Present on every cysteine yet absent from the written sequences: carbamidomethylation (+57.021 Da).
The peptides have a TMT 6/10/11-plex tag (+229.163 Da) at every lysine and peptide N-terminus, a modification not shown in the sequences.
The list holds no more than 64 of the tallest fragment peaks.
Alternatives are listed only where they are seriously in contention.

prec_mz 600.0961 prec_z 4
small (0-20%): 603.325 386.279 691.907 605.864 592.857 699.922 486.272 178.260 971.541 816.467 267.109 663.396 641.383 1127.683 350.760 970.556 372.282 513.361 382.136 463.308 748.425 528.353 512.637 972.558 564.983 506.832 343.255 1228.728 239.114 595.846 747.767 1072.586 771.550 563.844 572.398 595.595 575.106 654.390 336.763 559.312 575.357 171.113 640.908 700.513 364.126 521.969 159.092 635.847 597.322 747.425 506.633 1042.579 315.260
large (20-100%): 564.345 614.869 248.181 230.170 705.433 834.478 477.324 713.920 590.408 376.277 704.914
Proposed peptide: LKAPSGDTPTHEDLTK - 99%
Modified residues: only the fixed ones
Calculated monoisotopic mass: 2396.3520 Da
Precursor mass error: +1.4 ppm
Neutral mass: 2396.355 Da
Ions assigned:
ion	m/z
b7(2+)	564.345
b8(2+)	614.869
whole tag	230.170
y4	705.433
y5	834.478
y2	477.324
b10(2+)	713.920
y3	590.408
y1	376.277
b10-H2O(2+)	704.914
b13(3+)	603.325
b3(2+)	386.279
b8-H2O(2+)	605.864
y6(2+)	486.272
y6	971.541
y5-H2O	816.467
internal HE	267.109
b9(2+)	663.396
b7	1127.683
b2(2+)	350.760
internal HED	382.136
b12(3+)	564.983
b6(2+)	506.832
b1	343.255
b8	1228.728
internal TH	239.114
parent-H2O(4+) iso1	595.846
y7	1072.586
b3	771.550
y3-H2O	572.398
parent-H2O(4+)	595.595
b9-H2O(2+)	654.390
b2	700.513
internal HED-H2O	364.126
b11(3+)	521.969
y9(2+)	635.847
a1	315.260

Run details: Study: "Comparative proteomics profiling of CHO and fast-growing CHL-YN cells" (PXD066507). The sample was taken from Cricetulus griseus. Sample conditions: tmt channels: CHO-K1-IgG cells, CHL-YN-IgG cells, lung tissue (triplicates); fraction: 12. The protease used was trypsin. The fragmentation method was HCD, and the measurements were made on Orbitrap Fusion Lumos.